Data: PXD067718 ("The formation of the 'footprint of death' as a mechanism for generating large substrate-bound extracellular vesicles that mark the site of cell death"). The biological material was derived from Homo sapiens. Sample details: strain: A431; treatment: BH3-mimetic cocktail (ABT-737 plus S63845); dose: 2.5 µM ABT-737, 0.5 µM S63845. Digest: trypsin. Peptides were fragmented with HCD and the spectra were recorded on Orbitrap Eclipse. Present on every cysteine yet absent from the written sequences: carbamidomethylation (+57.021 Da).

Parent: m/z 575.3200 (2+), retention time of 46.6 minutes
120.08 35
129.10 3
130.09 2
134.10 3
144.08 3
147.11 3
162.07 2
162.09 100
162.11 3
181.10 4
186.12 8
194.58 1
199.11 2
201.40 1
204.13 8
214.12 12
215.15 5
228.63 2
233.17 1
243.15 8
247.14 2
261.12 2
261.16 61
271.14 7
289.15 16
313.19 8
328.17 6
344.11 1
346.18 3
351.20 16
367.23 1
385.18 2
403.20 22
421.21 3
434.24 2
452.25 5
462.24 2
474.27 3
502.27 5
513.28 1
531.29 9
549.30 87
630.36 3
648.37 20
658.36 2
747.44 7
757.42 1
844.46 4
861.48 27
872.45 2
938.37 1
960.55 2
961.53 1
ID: [Acetyl]-FVNVVPTFGK, 0.85; else none of these, 0.15
Chemical formula: C56H84N12O14 | Error: +2.1 ppm | Backbone bonds with an ion: 9 of 9 | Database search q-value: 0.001 | Protein: Ubiquitin-like FUBI-ribosomal protein eS30 fusion protein (FAU, P62861) | Residues: 116-125 | Taxon: Homo sapiens | Precursor neutral mass: 1148.625 Da
Matched peaks: a1 162.09; y5 549.30; a2 261.16; immonium F 120.08; y8 861.48; b3 403.20; y6 648.37; y3 351.20; b2 289.15; internal-VN 214.12; y5-H2O 531.29; internal-VNV 313.19; y2-H2O 186.12; y2 204.13; y7 747.44; b2-H2O 271.14; internal-PTF-H2O 328.17; y4 452.25; b4 502.27; internal-PT-H2O 181.10; y8-NH3 844.46; a4 474.27; y1-H2O 129.10; y1 147.11; internal-PTF 346.18; y6-H2O 630.36; y4-H2O 434.24; y9 960.55; internal-PT 199.11; b3-H2O 385.18; y1-NH3 130.09